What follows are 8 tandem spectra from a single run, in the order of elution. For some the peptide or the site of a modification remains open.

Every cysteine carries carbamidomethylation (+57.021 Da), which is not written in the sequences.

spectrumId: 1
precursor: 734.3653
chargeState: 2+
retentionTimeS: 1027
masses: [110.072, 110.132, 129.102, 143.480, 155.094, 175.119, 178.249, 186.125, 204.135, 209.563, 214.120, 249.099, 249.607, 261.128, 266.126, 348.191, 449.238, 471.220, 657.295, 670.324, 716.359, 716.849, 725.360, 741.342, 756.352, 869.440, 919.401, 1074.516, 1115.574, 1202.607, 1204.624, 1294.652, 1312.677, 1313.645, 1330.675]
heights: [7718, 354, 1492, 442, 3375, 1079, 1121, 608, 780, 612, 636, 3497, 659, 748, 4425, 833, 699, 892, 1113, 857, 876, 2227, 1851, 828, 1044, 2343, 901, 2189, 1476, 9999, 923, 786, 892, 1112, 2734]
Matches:
1. HQSFVLVGETGSGK + a sodium ion in place of a proton (+21.982 Da) (site open): strong
Protein's organism: Homo sapiens
Assigned peaks: 110.072: H immonium; 129.102: y1-H2O; 186.125: y2-H2O; 204.135: y2; 249.099: b2-NH3; 266.126: b2; 348.191: y4; 449.238: y5; 725.360: prec-H2O++; 756.352: y8; 869.440: y9; 1115.574: y11; 1202.607: y12; 1313.645: y13-NH3; 1330.675: y13

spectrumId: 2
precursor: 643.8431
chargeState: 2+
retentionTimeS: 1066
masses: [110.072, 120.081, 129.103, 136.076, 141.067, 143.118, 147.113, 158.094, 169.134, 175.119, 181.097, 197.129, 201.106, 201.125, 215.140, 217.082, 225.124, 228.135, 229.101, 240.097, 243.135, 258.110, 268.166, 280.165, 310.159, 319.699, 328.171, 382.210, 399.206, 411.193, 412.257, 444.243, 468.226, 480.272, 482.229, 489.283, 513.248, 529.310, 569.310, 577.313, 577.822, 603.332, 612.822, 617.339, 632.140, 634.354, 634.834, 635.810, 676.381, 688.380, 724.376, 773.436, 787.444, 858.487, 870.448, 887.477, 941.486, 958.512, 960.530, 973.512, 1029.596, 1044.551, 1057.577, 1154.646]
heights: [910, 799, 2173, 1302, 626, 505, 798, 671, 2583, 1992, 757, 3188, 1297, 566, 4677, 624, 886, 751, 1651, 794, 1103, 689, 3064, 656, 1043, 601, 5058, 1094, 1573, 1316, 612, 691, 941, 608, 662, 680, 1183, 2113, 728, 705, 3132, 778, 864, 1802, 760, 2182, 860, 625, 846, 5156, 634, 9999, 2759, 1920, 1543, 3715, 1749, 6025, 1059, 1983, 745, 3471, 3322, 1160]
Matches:
1. MPVANPFPKER selected as M+1: very strong
Mods: none; Protein's organism: Homo sapiens
Assigned peaks: 120.081: F immonium; 158.094: y1-NH3; 169.134: internal PV-CO; 175.119: y1; 197.129: internal PV; 201.106: a2; 229.101: b2; 268.166: internal PVA; 310.159: b3-H2O; 328.171: b3; 382.210: internal PVAN; 399.206: b4; 444.243: y7++; 513.248: b5; 529.310: y4; 569.310: y10-NH3++; 577.822: y10++; 634.834: prec-NH3++; 676.381: y5; 773.436: y6; 870.448: y7-NH3; 887.477: y7; 941.486: y8-NH3; 958.512: y8; 1057.577: y9; 1154.646: y10

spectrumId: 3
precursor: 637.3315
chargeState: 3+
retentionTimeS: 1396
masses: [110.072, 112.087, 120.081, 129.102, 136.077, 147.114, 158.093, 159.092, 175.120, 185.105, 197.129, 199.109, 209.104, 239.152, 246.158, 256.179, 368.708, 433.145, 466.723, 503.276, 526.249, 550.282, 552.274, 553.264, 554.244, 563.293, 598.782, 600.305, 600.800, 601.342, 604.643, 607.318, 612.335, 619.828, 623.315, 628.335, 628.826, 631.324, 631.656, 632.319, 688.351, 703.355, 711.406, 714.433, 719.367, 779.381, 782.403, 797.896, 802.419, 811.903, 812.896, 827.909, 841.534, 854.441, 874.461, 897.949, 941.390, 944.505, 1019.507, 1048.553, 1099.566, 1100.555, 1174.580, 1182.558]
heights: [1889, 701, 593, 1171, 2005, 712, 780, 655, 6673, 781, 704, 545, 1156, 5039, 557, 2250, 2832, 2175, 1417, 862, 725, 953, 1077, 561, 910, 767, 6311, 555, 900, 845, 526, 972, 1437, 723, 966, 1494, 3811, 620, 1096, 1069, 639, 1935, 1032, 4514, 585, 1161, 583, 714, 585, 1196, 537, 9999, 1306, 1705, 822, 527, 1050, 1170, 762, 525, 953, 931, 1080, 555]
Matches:
1. VRPCVVYGGADIGQQIR and a sodium ion in place of a proton (+21.982 Da), position not fixed by the fragments: strong
Assigned peaks: 112.087: R-NH3 immonium; 120.081: b2-NH3++; 136.077: Y immonium; 158.093: y1-NH3; 175.120: y1; 239.152: b2-NH3; 256.179: b2; 552.274: y15+++; 598.782: b11++; 600.305: y11++; 601.342: y5; 612.335: b5; 631.324: prec-H2O+++; 631.656: prec-NH3+++; 711.406: b6; 714.433: y6; 779.381: y14++; 811.903: b15++; 827.909: y15++; 874.461: b7; 1019.507: y10-NH3; 1182.558: y11-NH3

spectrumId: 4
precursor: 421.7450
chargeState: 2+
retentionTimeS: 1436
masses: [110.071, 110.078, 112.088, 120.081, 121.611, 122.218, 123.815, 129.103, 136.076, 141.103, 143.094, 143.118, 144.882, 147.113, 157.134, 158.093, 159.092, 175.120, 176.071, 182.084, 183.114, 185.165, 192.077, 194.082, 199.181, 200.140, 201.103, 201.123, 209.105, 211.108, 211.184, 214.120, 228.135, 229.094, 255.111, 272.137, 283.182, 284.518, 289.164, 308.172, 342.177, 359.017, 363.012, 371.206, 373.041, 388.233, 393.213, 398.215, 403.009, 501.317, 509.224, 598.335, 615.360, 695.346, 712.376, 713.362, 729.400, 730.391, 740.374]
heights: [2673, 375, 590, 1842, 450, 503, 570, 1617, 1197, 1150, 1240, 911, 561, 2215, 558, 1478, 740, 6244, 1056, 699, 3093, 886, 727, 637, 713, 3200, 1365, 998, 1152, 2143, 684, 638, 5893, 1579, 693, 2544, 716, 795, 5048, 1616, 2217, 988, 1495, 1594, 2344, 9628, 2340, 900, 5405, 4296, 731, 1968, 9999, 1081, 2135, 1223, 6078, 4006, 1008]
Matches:
1. LNNIVNR: very strong
Mods: none; Protein's organism: Homo sapiens
Assigned peaks: 112.088: R-NH3 immonium; 158.093: y1-NH3; 175.120: y1; 200.140: a2; 211.108: b2-NH3; 214.120: internal VN; 228.135: b2; 229.094: internal NN; 272.137: y2-NH3; 289.164: y2; 342.177: b3; 371.206: y3-NH3; 388.233: y3; 501.317: y4; 598.335: y5-NH3; 615.360: y5; 712.376: y6-NH3; 729.400: y6

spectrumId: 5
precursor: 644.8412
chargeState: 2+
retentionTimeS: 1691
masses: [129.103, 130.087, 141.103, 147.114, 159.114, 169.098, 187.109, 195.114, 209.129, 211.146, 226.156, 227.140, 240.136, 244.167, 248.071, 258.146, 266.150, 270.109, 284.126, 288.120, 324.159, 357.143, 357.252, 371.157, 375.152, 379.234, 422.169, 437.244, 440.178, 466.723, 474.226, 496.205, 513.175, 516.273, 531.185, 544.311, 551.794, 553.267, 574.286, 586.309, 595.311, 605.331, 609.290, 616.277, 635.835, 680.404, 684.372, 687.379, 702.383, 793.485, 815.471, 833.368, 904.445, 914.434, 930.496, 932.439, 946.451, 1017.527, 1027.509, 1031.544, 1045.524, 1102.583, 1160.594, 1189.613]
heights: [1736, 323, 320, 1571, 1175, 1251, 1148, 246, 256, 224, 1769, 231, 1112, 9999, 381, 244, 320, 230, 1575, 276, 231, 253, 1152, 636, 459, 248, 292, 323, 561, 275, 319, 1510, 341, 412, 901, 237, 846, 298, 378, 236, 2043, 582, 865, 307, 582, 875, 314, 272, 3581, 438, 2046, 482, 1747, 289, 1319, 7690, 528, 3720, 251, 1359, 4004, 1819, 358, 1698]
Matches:
1. VSATDLPPELPK, carrying a sodium ion in place of a proton (+21.982 Da) at an undetermined site: strong
Protein's organism: Homo sapiens
Assigned peaks: 129.103: y1-H2O; 130.087: y1-NH3; 147.114: y1; 159.114: a2; 169.098: b2-H2O; 187.109: b2; 195.114: internal PP; 211.146: internal LP; 226.156: y2-H2O; 227.140: y2-NH3; 240.136: b3-H2O; 244.167: y2; 258.146: b3; 270.109: internal ATD-H2O; 288.120: internal ATD; 357.252: y3; 375.152: internal SATD; 474.226: b5; 516.273: y9++; 551.794: y10++; 586.309: y11-H2O++; 595.311: y11++; 605.331: y5; 635.835: prec-H2O++; 684.372: y6-H2O; 702.383: y6; 815.471: y7; 904.445: a9; 914.434: b9-H2O; 930.496: y8; 932.439: b9; 1017.527: a10; 1027.509: b10-H2O; 1031.544: y9; 1045.524: b10; 1102.583: y10; 1189.613: y11

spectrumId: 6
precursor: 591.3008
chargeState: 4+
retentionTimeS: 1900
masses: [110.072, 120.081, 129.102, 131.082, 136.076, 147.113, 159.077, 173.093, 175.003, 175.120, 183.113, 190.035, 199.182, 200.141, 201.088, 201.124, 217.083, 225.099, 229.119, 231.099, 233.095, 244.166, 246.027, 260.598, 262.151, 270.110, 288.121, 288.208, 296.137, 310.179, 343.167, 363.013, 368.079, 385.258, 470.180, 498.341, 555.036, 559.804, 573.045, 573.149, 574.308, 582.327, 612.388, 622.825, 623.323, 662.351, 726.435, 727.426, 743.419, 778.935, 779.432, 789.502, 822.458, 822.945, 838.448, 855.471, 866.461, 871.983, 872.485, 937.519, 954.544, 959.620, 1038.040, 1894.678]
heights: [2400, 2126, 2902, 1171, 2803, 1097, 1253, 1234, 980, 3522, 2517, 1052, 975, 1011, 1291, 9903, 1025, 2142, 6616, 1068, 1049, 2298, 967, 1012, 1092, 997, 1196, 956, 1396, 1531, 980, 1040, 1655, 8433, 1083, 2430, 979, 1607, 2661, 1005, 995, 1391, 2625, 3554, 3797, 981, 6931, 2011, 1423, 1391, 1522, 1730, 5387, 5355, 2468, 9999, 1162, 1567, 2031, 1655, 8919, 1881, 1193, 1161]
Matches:
1. ASEAEMVSAIKPPREEFLNSR selected as M+1: very strong
Mods: none; Protein's organism: Homo sapiens
Assigned peaks: 120.081: F immonium; 131.082: a2; 159.077: b2; 175.120: y1; 262.151: y2; 270.110: b3-H2O; 288.121: b3; 470.180: b5-H2O; 622.825: y10++; 623.323: y10++ M+1; 743.419: y12++; 778.935: y13++; 779.432: y13++ M+1; 822.458: y14++; 871.983: y15++; 872.485: y15++ M+1; 937.519: y16++

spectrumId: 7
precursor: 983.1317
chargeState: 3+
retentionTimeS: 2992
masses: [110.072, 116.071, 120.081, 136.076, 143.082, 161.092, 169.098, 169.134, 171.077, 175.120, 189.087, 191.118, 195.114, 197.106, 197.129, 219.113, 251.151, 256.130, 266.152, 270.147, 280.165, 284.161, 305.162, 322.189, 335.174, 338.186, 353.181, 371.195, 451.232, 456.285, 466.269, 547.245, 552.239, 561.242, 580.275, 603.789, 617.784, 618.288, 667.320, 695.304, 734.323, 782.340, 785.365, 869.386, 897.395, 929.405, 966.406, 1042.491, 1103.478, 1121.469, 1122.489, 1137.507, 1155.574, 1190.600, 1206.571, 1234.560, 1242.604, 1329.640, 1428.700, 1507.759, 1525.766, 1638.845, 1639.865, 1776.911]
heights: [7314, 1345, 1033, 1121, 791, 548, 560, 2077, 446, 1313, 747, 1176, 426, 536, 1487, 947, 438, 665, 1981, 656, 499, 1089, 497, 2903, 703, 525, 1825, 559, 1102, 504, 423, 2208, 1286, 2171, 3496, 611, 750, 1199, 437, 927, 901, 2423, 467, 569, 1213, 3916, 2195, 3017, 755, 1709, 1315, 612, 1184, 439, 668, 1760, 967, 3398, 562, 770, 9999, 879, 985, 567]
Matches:
1. STPPASYSMYSHLPVSSLLFSDEEFR: very strong
Mods: none; Protein's organism: Homo sapiens
Assigned peaks: 110.072: H immonium; 120.081: F immonium; 136.076: Y immonium; 161.092: a2; 169.098: internal PA; 169.134: internal PV-CO; 171.077: b2-H2O; 175.120: y1; 189.087: b2; 195.114: internal PP; 197.129: internal PV; 251.151: internal HL; 256.130: internal PAS; 266.152: internal PPA; 284.161: internal PVS; 305.162: y2-NH3; 322.189: y2; 338.186: internal SHL; 353.181: internal PPAS; 371.195: internal PVSS; 451.232: y3; 580.275: y4; 695.304: y5; 782.340: y6; 929.405: y7; 1042.491: y8; 1155.574: y9; 1242.604: y10; 1329.640: y11; 1428.700: y12; 1507.759: y13-H2O; 1525.766: y13; 1638.845: y14

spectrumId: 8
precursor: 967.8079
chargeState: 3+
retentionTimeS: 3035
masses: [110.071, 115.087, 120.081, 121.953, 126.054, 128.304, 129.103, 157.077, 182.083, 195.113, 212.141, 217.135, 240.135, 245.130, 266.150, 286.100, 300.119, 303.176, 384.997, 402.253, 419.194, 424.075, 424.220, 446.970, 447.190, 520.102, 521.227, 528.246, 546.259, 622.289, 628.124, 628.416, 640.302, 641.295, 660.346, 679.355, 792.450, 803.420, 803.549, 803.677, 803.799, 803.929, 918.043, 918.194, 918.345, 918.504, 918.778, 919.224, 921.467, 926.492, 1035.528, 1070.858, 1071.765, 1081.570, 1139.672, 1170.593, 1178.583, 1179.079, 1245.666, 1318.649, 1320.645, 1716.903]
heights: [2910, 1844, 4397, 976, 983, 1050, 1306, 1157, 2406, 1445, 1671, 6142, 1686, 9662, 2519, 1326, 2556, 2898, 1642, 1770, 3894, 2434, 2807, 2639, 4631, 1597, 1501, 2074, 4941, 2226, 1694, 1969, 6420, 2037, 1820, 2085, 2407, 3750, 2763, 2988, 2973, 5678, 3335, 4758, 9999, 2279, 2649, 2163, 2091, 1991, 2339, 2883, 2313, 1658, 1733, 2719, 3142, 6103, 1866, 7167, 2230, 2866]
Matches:
1. SDPFVPPAASSEPLSTPWNELNYVGGR[Methyl]: weak
Assigned peaks: 120.081: F immonium; 240.135: internal PAA; 266.150: internal PPA; 300.119: b3; 303.176: y3; 402.253: y4; 419.194: a4; 424.220: internal PPAAS; 447.190: b4; 528.246: b5-H2O; 546.259: b5; 679.355: y6; 792.450: y7; 921.467: y8; 1035.528: y9; 1178.583: y22++; 1179.079: y22++ M+1; 1318.649: y11; 1716.903: y15

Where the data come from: Source species: Homo sapiens. Recorded for this sample: material: BCL6 immunocomplex gel band; extract: BCL6 immunoprecipitation, in-gel trypsin digest; treatment: bait: BCL6. The digestion used trypsin. Instrument and fragmentation method: Orbitrap Fusion Lumos, HCD.